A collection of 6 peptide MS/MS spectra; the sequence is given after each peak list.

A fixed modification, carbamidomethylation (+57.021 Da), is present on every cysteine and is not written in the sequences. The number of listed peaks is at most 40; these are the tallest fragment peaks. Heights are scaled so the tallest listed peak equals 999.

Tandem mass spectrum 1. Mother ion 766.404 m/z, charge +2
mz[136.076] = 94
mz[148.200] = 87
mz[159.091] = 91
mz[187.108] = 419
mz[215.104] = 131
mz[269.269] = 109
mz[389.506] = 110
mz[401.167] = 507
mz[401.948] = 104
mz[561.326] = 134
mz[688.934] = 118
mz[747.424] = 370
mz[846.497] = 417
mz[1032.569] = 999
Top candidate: DVEGVWVSVSDVLK (prob. 0.90)
PTMs: none
Monoisotopic mass: 1530.7930 Da
Share of listed intensity explained: 83%
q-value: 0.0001
Measured neutral mass: 1530.793 Da
Stretches of unproven order: D1-V2, E3-G4, S8-V9, S10-K14
Ion assignments: 159.091 -> immonium W, 187.108 -> a2, 215.104 -> b2, 401.167 -> b4, 561.326 -> y5, 747.424 -> y7, 846.497 -> y8, 1032.569 -> y9

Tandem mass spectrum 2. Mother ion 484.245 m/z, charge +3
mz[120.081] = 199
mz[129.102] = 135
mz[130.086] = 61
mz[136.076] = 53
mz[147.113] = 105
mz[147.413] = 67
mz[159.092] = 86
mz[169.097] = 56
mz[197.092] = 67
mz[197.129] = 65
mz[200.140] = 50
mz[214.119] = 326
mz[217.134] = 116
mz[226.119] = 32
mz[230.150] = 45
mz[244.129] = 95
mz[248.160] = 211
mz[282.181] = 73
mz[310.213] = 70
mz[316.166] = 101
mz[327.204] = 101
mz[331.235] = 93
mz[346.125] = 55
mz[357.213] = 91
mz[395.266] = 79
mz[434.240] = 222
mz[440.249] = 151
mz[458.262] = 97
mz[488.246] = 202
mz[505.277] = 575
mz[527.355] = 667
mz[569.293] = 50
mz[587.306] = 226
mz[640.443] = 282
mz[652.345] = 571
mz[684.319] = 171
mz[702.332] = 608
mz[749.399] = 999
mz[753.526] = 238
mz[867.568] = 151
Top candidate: KDLTEDPFAWTK (prob. 0.99)
PTMs: none
Monoisotopic mass: 1449.7140 Da
Share of listed intensity explained: 67%
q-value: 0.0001
Organism: Trichoplusia ni
Measured neutral mass: 1449.713 Da
Stretches of unproven order: K1-D2
Ion assignments: 120.081 -> immonium F, 129.102 -> y1-18, 130.086 -> y1-17, 147.113 -> y1, 159.092 -> immonium W, 226.119 -> b2-18, 230.150 -> y2-18, 244.129 -> b2, 248.160 -> y2, 316.166 -> internal PFA, 346.125 -> internal TED, 357.213 -> b3, 434.240 -> y3, 440.249 -> b4-18, 458.262 -> b4, 488.246 -> y4-17, 505.277 -> y4, 569.293 -> b5-18, 587.306 -> b5, 652.345 -> y5, 684.319 -> b6-18, 702.332 -> b6, 749.399 -> y6

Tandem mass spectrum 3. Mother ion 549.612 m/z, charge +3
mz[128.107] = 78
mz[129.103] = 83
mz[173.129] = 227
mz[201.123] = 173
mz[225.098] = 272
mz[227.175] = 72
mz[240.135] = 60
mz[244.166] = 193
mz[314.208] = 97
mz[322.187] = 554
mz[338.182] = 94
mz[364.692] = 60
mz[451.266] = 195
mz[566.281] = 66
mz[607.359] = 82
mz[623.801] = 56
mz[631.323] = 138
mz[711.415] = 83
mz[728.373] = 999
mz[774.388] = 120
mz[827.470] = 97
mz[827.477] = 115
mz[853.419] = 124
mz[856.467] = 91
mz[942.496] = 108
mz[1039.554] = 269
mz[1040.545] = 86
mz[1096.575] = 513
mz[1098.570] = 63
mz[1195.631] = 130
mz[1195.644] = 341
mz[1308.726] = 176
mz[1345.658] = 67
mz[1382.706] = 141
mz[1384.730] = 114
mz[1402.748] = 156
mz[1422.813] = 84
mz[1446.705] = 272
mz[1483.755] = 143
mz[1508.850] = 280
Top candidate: VTTVDM(ox)QKPPPDFR (prob. 0.99)
PTMs: oxidation on M6
Monoisotopic mass: 1645.8134 Da
Share of listed intensity explained: 45%
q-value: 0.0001
Measured neutral mass: 1645.814 Da
Stretches of unproven order: V1-T2, M6-Q7, P10-D12, F13-R14
Ion assignments: 173.129 -> a2, 201.123 -> b2, 322.187 -> y2, 364.692 -> y6^2, 451.266 -> internal QKPP, 566.281 -> y9^2, 623.801 -> y10^2, 631.323 -> y5, 728.373 -> y6, 856.467 -> y7, 1345.658 -> y11, 1382.706 -> y12-64, 1446.705 -> y12, 1483.755 -> y13-64

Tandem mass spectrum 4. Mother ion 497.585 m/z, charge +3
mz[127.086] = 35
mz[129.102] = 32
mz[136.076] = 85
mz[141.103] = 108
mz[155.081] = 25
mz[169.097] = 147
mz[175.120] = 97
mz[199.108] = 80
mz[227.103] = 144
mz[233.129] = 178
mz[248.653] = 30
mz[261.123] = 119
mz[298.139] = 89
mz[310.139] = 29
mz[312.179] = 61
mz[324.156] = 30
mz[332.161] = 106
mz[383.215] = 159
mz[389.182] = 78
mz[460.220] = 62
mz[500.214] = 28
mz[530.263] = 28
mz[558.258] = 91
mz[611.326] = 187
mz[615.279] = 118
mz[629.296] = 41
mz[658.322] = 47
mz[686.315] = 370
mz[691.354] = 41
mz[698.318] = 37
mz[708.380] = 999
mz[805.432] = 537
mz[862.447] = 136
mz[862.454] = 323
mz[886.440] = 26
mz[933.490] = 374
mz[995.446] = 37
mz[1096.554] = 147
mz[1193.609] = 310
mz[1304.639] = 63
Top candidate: APEPYAGPPDLAHR (prob. 0.99)
PTMs: none
Monoisotopic mass: 1489.7314 Da
Share of listed intensity explained: 94%
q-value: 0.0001
Organism: Trichoplusia ni
Measured neutral mass: 1489.733 Da
Stretches of unproven order: A1-P2
Ion assignments: 127.086 -> internal GP-28, 136.076 -> immonium Y, 141.103 -> a2, 155.081 -> internal GP, 169.097 -> b2, 175.120 -> y1, 199.108 -> internal PE-28, 227.103 -> internal PE, 233.129 -> internal PY-28, 248.653 -> y4^2, 261.123 -> internal PY, 298.139 -> b3, 310.139 -> internal PPD, 312.179 -> y2, 324.156 -> internal PEP, 332.161 -> internal PYA, 383.215 -> y3, 389.182 -> internal PYAG, 530.263 -> a5, 558.258 -> b5, 611.326 -> y5, 615.279 -> internal PEPYAG, 629.296 -> b6, 658.322 -> a7, 686.315 -> b7, 691.354 -> y6-17, 708.380 -> y6, 805.432 -> y7, 862.454 -> y8, 933.490 -> y9, 995.446 -> b10, 1096.554 -> y10, 1193.609 -> y11, 1304.639 -> y12-18

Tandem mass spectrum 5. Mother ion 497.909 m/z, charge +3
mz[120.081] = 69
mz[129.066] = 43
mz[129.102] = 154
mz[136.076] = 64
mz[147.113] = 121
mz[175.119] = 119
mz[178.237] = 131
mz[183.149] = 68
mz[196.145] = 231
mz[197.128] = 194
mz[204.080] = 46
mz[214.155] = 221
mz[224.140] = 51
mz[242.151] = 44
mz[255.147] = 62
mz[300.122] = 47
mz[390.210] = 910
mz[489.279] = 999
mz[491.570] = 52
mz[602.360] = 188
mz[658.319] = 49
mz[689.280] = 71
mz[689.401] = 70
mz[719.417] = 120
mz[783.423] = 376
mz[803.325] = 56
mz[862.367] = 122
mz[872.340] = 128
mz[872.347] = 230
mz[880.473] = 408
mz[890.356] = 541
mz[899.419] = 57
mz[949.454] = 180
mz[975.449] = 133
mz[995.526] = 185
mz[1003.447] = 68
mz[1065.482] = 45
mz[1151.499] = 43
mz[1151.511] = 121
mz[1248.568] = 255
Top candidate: ERGWCNSLVGGTR (prob. 0.99)
PTMs: only the fixed ones
Monoisotopic mass: 1490.7048 Da
Share of listed intensity explained: 50%
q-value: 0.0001
Measured neutral mass: 1490.705 Da
Stretches of unproven order: E1-C5, G10-T12
Ion assignments: 175.119 -> y1, 390.210 -> y4, 489.279 -> y5, 602.360 -> y6, 689.280 -> b5, 689.401 -> y7, 803.325 -> b6, 862.367 -> a7, 872.347 -> b7-18, 890.356 -> b7, 975.449 -> a8, 1003.447 -> b8

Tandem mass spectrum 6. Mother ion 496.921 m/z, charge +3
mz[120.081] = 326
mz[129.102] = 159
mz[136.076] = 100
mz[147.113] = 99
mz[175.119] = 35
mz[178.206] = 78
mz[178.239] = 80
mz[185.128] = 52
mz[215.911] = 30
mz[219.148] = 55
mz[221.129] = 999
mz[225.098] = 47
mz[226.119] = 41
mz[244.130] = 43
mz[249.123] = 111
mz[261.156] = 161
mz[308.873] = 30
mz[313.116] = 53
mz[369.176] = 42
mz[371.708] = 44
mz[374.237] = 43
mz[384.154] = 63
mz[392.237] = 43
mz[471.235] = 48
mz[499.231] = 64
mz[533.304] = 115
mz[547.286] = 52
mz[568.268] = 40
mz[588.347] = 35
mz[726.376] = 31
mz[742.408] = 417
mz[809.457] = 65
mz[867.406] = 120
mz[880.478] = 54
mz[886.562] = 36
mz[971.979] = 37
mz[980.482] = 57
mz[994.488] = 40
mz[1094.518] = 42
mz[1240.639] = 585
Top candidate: TFFVDHPGDVINK (prob. 0.99)
PTMs: none
Monoisotopic mass: 1487.7409 Da
Share of listed intensity explained: 70%
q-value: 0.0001
Organism: Trichoplusia ni
Measured neutral mass: 1487.741 Da
Stretches of unproven order: T1-F2, D5-H6, P7-V10
Ion assignments: 120.081 -> immonium F, 129.102 -> y1-18, 147.113 -> y1, 221.129 -> a2, 244.130 -> y2-17, 249.123 -> b2, 261.156 -> y2, 369.176 -> internal PGDV, 371.708 -> y7^2, 374.237 -> y3, 499.231 -> internal FVDH, 547.286 -> y10^2, 742.408 -> y7, 994.488 -> y9, 1240.639 -> y11

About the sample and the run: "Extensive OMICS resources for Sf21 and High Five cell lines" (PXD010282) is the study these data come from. Species in the dataset: Spodoptera frugiperda and Trichoplusia ni. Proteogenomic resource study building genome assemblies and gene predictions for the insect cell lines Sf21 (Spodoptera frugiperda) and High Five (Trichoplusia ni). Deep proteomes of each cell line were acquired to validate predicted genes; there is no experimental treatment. The proteins underwent trypsin digestion. Note that fragments of known charge are reported as if singly charged.